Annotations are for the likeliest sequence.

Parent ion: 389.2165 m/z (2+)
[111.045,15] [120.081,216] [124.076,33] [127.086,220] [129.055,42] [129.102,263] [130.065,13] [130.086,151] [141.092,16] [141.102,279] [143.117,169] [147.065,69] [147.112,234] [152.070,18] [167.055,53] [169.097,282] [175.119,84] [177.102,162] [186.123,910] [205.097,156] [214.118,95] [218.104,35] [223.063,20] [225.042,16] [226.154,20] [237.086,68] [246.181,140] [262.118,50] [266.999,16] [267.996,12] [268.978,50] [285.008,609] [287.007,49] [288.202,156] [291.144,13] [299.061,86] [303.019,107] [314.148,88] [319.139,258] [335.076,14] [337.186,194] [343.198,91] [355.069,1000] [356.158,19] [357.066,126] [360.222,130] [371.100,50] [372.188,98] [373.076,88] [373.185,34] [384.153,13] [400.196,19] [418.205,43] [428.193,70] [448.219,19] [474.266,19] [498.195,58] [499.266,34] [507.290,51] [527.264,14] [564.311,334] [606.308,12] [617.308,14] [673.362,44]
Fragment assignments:
m/z 186.123: a2
m/z 564.311: y5
m/z 129.102: y1-H2O
m/z 319.139: internal GFN
m/z 147.112: y1
m/z 120.081: Imm-F
m/z 130.086: y1-NH3
m/z 246.181: y2
m/z 360.222: y3
m/z 214.118: b2
m/z 343.198: y3-NH3
m/z 507.290: y4
m/z 418.205: b4
m/z 400.196: b4-H2O
ID: NVGFNVK [confident]
Mods: none; Stretches of unproven order: N1-V2

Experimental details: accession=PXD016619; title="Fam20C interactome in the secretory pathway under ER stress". Derived from Homo sapiens. Sample details: strain: HepG2; material: cells; genotype: FLAG-tagged Fam20C overexpression; extract: anti-FLAG immunoprecipitation, in-gel digest. Digestion was done with trypsin. The spectra come from Q Exactive, and fragmentation was by HCD.